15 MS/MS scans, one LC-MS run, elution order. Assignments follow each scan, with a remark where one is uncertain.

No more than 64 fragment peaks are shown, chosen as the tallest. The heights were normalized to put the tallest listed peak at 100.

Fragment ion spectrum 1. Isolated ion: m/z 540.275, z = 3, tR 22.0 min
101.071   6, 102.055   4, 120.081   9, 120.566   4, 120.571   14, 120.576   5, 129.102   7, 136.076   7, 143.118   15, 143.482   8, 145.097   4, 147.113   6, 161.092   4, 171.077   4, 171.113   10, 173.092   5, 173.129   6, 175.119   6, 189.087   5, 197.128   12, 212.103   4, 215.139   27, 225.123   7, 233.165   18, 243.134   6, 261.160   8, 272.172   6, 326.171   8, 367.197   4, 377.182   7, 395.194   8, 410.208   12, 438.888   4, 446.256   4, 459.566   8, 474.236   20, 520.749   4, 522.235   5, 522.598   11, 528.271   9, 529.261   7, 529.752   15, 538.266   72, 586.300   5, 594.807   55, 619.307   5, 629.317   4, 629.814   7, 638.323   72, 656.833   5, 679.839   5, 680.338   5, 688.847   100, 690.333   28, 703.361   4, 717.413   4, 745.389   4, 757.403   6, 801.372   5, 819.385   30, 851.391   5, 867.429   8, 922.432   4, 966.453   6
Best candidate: ELTSLQQSEAS[+27.9949]NRK, probability 0.70; or ELTSLQQS[+27.9949]EASNRK, probability 0.15
Localization is not certain.
Protein: Mitotic chromosome and X-chromosome-associated protein mix-1 (mix-1, Q09591)
Protein positions: 931-944
Peak annotations (best match): {"y1": 147.11, "y7": 819.39, "y7++": 410.21, "y8++": 474.24, "y9++": 538.27, "y10++": 594.81, "y11++": 638.32, "y12++": 688.85, "y12+++": 459.57, "y13++": 745.39, "b2": 243.13, "y1-H2O": 129.10, "y5-NH3": 586.30, "y7-H2O": 801.37, "y9-H2O++": 529.26, "y9-NH3++": 529.75, "y11-H2O++": 629.32, "y11-NH3++": 629.81, "y12-H2O++": 679.84, "y12-NH3++": 680.34, "b2-H2O": 225.12, "b3-H2O": 326.17, "a1": 102.06, "a2": 215.14, "TS-CO internal": 161.09, "TS-H2O internal": 171.08, "TS internal": 189.09, "imm Q": 101.07}

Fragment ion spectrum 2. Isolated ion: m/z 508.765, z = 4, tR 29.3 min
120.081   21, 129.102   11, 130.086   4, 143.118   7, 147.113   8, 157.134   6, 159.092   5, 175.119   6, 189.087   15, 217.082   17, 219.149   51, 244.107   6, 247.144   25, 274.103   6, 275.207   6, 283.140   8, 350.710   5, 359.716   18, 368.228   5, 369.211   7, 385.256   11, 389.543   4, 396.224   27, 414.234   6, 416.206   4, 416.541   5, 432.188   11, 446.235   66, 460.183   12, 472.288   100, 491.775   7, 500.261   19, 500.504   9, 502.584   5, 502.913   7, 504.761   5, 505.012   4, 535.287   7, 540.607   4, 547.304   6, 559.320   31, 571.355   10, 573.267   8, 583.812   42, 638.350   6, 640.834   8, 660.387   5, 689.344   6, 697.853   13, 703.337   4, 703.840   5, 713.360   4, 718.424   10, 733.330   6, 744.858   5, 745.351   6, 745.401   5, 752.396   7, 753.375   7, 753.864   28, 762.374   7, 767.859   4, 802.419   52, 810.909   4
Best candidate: QTAIIE[-18.0106]NNPSHLEQAEKK, probability 0.70; or QT[-18.0106]AIIENNPSHLEQAEKK, probability 0.15
Localization is not certain.
Protein: Chromosome condensation protein dpy-27 (dpy-27, P48996)
Protein positions: 935-952
Peak annotations (best match): {"y1": 147.11, "y2": 275.21, "y8++": 491.78, "y9++": 535.29, "y10++": 583.81, "y10+++": 389.54, "y11++": 640.83, "y12++": 697.85, "y13++": 753.38, "y13+++": 502.58, "b4": 414.23, "b6": 638.35, "b7": 752.40, "y1-H2O": 129.10, "y1-NH3": 130.09, "y12-NH3++": 689.34, "y13-NH3++": 744.86, "b3-H2O": 283.14, "b4-H2O": 396.22}

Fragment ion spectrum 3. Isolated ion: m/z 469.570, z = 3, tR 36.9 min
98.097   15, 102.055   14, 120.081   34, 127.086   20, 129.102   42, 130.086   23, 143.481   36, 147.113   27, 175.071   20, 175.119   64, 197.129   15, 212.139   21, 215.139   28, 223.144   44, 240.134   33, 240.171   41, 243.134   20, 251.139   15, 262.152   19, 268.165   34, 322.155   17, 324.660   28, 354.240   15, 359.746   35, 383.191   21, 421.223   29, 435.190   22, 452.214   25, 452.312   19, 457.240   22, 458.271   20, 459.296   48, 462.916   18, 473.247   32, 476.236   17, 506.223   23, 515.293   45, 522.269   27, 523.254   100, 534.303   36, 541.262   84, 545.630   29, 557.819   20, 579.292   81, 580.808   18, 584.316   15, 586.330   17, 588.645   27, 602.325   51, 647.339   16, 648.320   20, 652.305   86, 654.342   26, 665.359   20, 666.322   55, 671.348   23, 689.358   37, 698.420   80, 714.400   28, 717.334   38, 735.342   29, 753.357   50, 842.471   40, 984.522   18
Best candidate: [+26.0157]-QIDSALSSGTVM[+15.9949]R, probability 0.90
Protein: Condensin complex subunit dpy-26 (dpy-26, G5EGE9)
Protein positions: 121-133
Order taken from the database: Q1-I2, S4-A5
Peak annotations: {"y1": 175.12, "y2": 322.16, "y3": 421.22, "y4": 522.27, "y5": 579.29, "y6": 666.32, "y7": 753.36, "b2": 268.17, "b3": 383.19, "b5": 541.26, "b6": 654.34, "y4-CH4SO": 458.27, "y5-CH4SO": 515.29, "y6-CH4SO": 602.33, "y6-H2O": 648.32, "y6-H2O++": 324.66, "y7-CH4SO": 689.36, "y7-H2O": 735.34, "b2-NH3": 251.14, "b4-H2O": 452.21, "b5-H2O": 523.25, "a1": 127.09, "a2": 240.17}

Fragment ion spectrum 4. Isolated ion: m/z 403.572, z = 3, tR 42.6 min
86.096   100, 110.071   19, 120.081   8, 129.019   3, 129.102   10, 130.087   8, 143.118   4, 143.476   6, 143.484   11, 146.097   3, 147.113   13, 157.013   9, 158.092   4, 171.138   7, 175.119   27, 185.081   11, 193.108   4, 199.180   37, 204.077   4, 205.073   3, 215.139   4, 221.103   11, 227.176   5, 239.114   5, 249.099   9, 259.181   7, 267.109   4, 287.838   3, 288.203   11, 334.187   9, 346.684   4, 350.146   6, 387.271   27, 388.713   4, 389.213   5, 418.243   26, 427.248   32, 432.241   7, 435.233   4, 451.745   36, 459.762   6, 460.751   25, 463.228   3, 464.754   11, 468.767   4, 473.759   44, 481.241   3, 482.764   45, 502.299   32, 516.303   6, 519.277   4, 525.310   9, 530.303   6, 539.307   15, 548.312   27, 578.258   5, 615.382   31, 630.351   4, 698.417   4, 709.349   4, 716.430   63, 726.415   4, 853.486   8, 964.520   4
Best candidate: LIT[+27.9949]HTLDVIR, probability 0.90
Elemental formula: C54H93N15O16
Protein: Condensin complex subunit capg-1 (capg-1, G5EFJ4)
Protein positions: 434-443
Order taken from the database: none
Peak annotations: {"y1": 175.12, "y2": 288.20, "y3": 387.27, "y4": 502.30, "y5": 615.38, "y6": 716.43, "y7": 853.49, "y7++": 427.25, "y9++": 548.31, "b2": 227.18, "y1-NH3": 158.09, "y6-H2O": 698.42, "y7-H2O++": 418.24, "y8-H2O": 964.52, "y8-H2O++": 482.76, "y9-H2O++": 539.31, "a2": 199.18, "TL internal": 215.14, "HT-H2O internal": 221.10, "HT internal": 239.11, "T[+27.9949]H-H2O internal": 249.10, "T[+27.9949]H internal": 267.11, "IT[+27.9949]HT internal": 481.24, "imm L/I": 86.10, "imm H": 110.07}

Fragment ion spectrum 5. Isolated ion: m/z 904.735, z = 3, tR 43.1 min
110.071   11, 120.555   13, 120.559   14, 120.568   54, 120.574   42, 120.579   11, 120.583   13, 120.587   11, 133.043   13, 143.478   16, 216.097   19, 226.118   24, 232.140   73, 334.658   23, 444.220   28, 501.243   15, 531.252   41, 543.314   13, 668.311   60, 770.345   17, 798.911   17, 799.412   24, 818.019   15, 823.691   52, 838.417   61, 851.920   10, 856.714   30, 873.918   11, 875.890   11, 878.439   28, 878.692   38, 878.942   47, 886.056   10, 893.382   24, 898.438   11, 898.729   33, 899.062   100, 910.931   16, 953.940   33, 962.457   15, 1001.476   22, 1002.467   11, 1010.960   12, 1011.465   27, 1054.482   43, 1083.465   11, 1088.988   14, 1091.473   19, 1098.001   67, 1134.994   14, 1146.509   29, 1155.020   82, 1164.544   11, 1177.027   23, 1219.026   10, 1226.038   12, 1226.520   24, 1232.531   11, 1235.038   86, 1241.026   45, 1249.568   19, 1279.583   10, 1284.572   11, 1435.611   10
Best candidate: GSVC[+57.0215]NSSNSFH[+57.0215]SLNYYGIHSPDGR, probability 0.65
Peak annotations: {"y2": 232.14, "y4": 444.22, "y5": 531.25, "y6": 668.31, "y6++": 334.66, "y8": 838.42, "y9": 1001.48, "y9++": 501.24, "y10": 1164.54, "y16++": 953.94, "y17++": 1010.96, "y18++": 1054.48, "y19++": 1098.00, "y20++": 1155.02, "y21++": 1235.04, "y21+++": 823.69, "y22++": 1284.57, "y22+++": 856.71, "b19++": 1091.47, "b20++": 1134.99, "b22++": 1241.03, "y19-H2O++": 1088.99, "y20-NH3++": 1146.51, "y21-H2O++": 1226.04, "y21-NH3++": 1226.52, "b3-H2O": 226.12, "parent-H2O+++": 898.73, "parent-NH3+++": 899.06, "imm H": 110.07, "imm C(cam)": 133.04, "y17++ isotope": 1011.47}

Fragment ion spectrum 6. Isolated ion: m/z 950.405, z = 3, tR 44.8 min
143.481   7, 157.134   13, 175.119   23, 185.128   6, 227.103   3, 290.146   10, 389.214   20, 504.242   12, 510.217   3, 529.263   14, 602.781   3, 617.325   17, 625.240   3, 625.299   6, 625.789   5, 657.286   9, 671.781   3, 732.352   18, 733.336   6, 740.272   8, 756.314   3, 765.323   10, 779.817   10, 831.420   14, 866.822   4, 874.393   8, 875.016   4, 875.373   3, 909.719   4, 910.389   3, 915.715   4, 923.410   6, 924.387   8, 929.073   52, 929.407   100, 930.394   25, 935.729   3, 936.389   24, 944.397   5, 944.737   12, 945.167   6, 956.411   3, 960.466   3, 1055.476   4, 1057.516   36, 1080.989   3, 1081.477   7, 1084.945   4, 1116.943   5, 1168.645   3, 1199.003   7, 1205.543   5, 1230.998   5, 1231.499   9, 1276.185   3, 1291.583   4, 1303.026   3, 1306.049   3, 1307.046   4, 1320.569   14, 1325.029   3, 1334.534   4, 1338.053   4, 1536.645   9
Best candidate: ALTSDDDRPYADTDSM[+15.9949]PEVDLDVDR with a sodium ion in place of a proton (+21.982 Da) (unlocalised), probability 0.90
Protein: Chromosome condensation protein dpy-27 (dpy-27, P48996)
Protein positions: 8-32
Peak annotations: {"y1": 175.12, "y2": 290.15, "y3": 389.21, "y4": 504.24, "y5": 617.33, "y6": 732.35, "y7": 831.42, "y8": 960.47, "y9": 1057.52, "y9++": 529.26, "y10++": 602.78, "y11": 1291.58, "y13++": 765.32, "b2": 185.13, "b8": 874.39, "b11": 1205.54, "b12": 1320.57, "b14++": 779.82, "b20++": 1116.94, "b22++": 1231.00, "b24++": 1338.05, "y13-H2O++": 756.31, "a2": 157.13, "parent-CH4SO+++": 929.07, "parent-H2O+++": 944.40, "parent-NH3+++": 944.74, "PE internal": 227.10, "parent-CH4SO+++ isotope": 929.41, "b22++ isotope": 1231.50}

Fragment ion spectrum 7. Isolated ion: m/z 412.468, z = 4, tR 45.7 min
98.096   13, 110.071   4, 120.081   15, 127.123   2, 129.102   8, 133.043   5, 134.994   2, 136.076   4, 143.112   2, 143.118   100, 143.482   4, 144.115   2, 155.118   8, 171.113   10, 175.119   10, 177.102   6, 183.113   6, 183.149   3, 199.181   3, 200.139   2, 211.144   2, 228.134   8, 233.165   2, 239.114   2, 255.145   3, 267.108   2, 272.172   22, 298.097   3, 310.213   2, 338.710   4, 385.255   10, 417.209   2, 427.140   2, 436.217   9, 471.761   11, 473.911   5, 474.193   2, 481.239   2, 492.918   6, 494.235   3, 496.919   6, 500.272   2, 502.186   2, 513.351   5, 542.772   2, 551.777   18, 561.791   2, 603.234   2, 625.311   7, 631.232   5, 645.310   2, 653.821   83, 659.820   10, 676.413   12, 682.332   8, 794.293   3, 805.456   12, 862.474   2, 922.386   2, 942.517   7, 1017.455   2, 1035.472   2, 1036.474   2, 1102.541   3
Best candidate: no reliable match

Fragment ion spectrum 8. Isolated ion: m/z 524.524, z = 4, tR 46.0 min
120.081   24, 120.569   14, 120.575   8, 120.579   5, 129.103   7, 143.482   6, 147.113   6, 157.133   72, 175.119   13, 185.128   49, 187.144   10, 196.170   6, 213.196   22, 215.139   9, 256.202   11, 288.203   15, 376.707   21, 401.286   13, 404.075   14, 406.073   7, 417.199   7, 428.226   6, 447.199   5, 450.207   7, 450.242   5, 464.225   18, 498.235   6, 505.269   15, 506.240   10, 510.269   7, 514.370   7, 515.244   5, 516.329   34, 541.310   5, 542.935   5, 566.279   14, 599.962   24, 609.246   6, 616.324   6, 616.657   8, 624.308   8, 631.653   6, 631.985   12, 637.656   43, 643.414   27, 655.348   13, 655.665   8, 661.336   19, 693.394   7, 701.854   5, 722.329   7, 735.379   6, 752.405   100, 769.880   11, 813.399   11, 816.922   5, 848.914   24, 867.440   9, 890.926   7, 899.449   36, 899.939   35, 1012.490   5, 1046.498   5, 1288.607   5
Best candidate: LALTASHINQM[+15.9949]FPNIH[+57.0215]SK, probability 0.75
Peak annotations: {"y1": 147.11, "y3": 428.23, "y4": 541.31, "y5": 655.35, "y6": 752.41, "y6++": 376.71, "y7++": 450.24, "y10": 1288.61, "y12++": 769.88, "y13++": 813.40, "y14++": 848.91, "y14+++": 566.28, "y15+++": 599.96, "y16+++": 637.66, "y17+++": 661.34, "b2": 185.13, "y1-H2O": 129.10, "y6-NH3": 735.38, "y8-NH3++": 515.24, "y14-CH4SO++": 816.92, "y15-NH3++": 890.93, "a2": 157.13, "LT-CO internal": 187.14, "LT internal": 215.14, "imm F": 120.08}

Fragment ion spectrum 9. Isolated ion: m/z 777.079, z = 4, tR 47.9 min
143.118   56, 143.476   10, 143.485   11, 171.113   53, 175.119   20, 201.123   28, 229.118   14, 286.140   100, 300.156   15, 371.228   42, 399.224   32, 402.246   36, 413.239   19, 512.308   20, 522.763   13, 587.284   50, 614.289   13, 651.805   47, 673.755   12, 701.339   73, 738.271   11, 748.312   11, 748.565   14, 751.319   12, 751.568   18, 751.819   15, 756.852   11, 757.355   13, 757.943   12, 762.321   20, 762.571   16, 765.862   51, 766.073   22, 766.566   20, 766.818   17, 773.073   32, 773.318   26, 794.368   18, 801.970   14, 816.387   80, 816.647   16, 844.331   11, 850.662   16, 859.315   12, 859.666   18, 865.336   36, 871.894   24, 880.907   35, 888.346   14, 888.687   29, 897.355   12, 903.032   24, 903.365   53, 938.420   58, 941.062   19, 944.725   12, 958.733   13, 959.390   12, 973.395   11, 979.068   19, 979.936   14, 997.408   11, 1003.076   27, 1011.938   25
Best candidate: VADILFNEQM[+15.9949]DETEVEERNEQDVQR plus an iron(III) ion in place of three protons (+52.911 Da), site not determined, probability 0.90
Protein: Condensin complex subunit dpy-26 (dpy-26, G5EGE9)
Protein positions: 685-709
Peak annotations: {"y1": 175.12, "y3": 402.25, "y8++": 522.76, "y9++": 587.28, "y10++": 651.81, "y11++": 701.34, "y12++": 765.86, "y13++": 816.39, "y14++": 880.91, "y15++": 938.42, "y16++": 1011.94, "y20+++": 865.34, "y21+++": 903.03, "y23+++": 979.07, "b2": 171.11, "b3": 286.14, "b4": 399.22, "b5": 512.31, "y6-NH3": 757.36, "y12-H2O++": 756.85, "y14-H2O++": 871.89, "y16-CH4SO++": 979.94, "a2": 143.12, "a4": 371.23, "DI-CO internal": 201.12, "DI internal": 229.12, "ADI internal": 300.16, "ADIL internal": 413.24, "y21+++ isotope": 903.37}

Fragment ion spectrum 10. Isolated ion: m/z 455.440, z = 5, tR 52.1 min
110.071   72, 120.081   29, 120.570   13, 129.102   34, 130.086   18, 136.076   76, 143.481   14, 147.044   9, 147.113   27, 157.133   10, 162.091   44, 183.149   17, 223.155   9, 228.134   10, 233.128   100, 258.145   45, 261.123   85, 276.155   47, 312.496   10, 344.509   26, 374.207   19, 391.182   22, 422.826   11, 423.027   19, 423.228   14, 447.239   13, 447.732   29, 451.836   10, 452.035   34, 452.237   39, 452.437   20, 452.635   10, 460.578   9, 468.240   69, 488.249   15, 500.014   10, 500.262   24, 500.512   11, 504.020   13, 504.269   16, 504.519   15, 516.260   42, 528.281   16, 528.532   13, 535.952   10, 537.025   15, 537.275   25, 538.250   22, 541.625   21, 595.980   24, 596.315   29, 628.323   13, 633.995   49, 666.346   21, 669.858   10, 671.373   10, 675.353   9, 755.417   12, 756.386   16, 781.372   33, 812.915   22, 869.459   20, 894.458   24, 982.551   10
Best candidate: [+26.0157]-YALNYQRPPLHIDKFDEK, probability 0.85
Protein: Mitotic chromosome and X-chromosome-associated protein mix-1 (mix-1, Q09591)
Protein positions: 507-524
Order taken from the database: Y1-A2, Q6-R7, P8-L10
Peak annotations: {"y1": 147.11, "y2": 276.16, "y3": 391.18, "y4": 538.25, "y5": 666.35, "y6": 781.37, "y7": 894.46, "y7++": 447.73, "y8++": 516.26, "y8+++": 344.51, "y11++": 669.86, "y13+++": 541.63, "y14+++": 595.98, "y15+++": 634.00, "b2": 261.12, "b3": 374.21, "b4": 488.25, "b7++": 468.24, "b11+++": 460.58, "y1-H2O": 129.10, "y1-NH3": 130.09, "y2-H2O": 258.15, "a1": 162.09, "a2": 233.13, "parent-H2O^5": 451.84, "parent-NH3^5": 452.04, "LN internal": 228.13, "imm H": 110.07, "imm F": 120.08, "imm Y": 136.08, "parent-NH3^5 isotope": 452.24, "parent-NH3^5 2nd isotope": 452.44, "parent-NH3^5 3rd isotope": 452.64, "y14+++ isotope": 596.32}

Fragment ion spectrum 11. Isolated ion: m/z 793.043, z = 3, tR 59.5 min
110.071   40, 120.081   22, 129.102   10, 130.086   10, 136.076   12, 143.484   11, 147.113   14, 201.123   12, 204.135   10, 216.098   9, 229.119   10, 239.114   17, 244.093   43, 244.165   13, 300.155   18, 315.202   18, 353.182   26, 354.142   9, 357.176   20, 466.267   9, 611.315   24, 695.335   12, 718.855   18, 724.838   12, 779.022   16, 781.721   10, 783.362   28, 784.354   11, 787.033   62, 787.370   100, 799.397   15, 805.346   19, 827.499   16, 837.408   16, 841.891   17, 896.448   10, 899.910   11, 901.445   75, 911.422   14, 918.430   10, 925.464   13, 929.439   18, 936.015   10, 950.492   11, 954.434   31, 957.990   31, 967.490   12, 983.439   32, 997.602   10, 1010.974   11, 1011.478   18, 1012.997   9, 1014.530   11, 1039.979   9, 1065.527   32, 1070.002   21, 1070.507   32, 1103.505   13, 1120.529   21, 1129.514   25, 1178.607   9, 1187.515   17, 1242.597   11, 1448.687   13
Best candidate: no peptide assigned

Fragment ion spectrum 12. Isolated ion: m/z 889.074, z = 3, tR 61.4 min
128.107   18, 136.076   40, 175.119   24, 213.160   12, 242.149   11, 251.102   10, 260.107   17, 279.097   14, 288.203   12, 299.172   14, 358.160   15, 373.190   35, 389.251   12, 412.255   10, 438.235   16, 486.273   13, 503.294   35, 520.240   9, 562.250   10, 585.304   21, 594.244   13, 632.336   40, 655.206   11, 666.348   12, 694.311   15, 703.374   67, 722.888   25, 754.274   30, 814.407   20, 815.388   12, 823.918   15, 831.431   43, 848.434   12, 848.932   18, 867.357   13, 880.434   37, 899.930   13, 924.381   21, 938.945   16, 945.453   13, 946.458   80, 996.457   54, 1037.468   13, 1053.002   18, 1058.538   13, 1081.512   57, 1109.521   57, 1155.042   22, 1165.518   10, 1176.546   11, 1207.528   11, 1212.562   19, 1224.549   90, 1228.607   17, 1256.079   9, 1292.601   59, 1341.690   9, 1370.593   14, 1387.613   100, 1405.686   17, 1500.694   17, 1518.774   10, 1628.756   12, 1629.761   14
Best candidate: VLC[+47.9847]TEC[+57.0215]IGIGAIYDYDQAENTLR, probability 0.85
Elemental formula: C112H177N29O42S2
Protein: Condensin complex subunit capg-1 (capg-1, G5EFJ4)
Protein positions: 735-757
Order taken from the database: V1-L2, C3-E5, G10-A11
Peak annotations: {"y1": 175.12, "y2": 288.20, "y3": 389.25, "y4": 503.29, "y5": 632.34, "y6": 703.37, "y7": 831.43, "y8": 946.46, "y9": 1109.52, "y10": 1224.55, "y11": 1387.61, "y11++": 694.31, "y12": 1500.69, "y14": 1628.76, "y16++": 899.93, "b2": 213.16, "b5": 594.24, "b6": 754.27, "b7": 867.36, "b8": 924.38, "b9": 1037.47, "b11": 1165.52, "y7-NH3": 814.41, "y10-NH3": 1207.53, "y11-NH3": 1370.59, "IGA internal": 242.15, "YD-CO internal": 251.10, "YD internal": 279.10, "GIGA internal": 299.17, "imm Y": 136.08, "y14 isotope": 1629.76}

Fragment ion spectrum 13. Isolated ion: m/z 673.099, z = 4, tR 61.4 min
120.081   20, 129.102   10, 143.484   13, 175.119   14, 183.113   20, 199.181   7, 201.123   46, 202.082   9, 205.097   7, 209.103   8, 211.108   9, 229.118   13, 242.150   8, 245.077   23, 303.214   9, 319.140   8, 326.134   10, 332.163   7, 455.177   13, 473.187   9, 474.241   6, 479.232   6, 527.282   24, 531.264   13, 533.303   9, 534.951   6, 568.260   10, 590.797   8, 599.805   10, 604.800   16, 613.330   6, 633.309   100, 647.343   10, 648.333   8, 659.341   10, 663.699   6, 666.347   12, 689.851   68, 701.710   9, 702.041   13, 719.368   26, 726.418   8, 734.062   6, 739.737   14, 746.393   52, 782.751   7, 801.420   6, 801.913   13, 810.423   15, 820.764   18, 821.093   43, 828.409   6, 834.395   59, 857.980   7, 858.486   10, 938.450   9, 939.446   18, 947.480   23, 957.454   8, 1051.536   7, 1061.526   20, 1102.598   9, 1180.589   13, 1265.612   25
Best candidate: EVDEINKQ[+0.9840]LQLLGFNIDADTEKR, probability 0.65; or EVDEIN[+0.9840]KQLQLLGFNIDADTEKR, probability 0.25
Localization is not certain.
Protein: Mitotic chromosome and X-chromosome-associated protein mix-1 (mix-1, Q09591)
Protein positions: 456-478
Peak annotations (best match): {"y1": 175.12, "y2": 303.21, "y4": 533.30, "y5": 648.33, "y6": 719.37, "y7": 834.40, "y8": 947.48, "y8++": 474.24, "y9": 1061.53, "y9++": 531.26, "y10++": 604.80, "y11": 1265.61, "y11++": 633.31, "y12++": 689.85, "y13++": 746.39, "y14++": 810.42, "y18+++": 702.04, "y19+++": 739.74, "y20+++": 782.75, "y21+++": 821.09, "b2": 229.12, "b4": 473.19, "b7": 828.41, "b8": 957.45, "b8++": 479.23, "b10++": 599.81, "y14-H2O++": 801.42, "y14-NH3++": 801.91, "b2-H2O": 211.11, "b3-H2O": 326.13, "b4-H2O": 455.18, "b5-H2O": 568.26, "b8-H2O": 939.45, "b10-H2O": 1180.59, "b10-H2O++": 590.80, "b11-H2O++": 647.34, "a2": 201.12, "GF internal": 205.10, "LQ internal": 242.15, "DE internal": 245.08, "GFN internal": 319.14, "imm F": 120.08}

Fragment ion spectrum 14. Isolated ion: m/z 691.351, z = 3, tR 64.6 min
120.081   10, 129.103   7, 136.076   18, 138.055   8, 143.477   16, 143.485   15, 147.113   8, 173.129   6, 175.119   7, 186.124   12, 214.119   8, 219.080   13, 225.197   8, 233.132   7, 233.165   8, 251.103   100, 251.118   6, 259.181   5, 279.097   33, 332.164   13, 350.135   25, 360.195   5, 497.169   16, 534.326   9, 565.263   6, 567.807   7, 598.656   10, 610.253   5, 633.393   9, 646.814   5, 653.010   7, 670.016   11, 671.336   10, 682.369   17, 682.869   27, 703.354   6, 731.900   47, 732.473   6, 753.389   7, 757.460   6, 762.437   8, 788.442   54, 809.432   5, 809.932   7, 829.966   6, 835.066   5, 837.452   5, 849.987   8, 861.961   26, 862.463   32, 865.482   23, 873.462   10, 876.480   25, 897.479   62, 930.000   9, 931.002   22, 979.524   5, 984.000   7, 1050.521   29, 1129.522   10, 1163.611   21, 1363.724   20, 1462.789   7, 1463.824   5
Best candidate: no peptide assigned

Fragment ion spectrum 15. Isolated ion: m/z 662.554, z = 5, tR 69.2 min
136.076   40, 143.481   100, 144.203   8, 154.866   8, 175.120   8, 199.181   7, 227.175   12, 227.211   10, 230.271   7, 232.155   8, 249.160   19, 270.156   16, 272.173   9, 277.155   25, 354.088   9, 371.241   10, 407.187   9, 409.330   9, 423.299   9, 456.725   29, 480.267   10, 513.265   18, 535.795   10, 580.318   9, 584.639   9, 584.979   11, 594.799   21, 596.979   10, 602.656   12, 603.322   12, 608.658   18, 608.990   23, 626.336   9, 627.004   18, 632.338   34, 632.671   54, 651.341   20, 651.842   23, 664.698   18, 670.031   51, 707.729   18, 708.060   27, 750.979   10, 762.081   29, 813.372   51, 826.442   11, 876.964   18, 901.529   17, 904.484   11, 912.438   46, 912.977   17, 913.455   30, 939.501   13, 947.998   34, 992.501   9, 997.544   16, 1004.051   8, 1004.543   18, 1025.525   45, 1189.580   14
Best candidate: no peptide assigned

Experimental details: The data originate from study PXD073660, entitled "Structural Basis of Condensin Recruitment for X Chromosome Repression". Species of origin: Caenorhabditis elegans. The sample: treatment: BS3 cross-linking; dose: 0.5 mM BS3; extract: in-gel trypsin digest of cross-linked bands. The enzyme used for digestion was trypsin. Run on Orbitrap Ascend.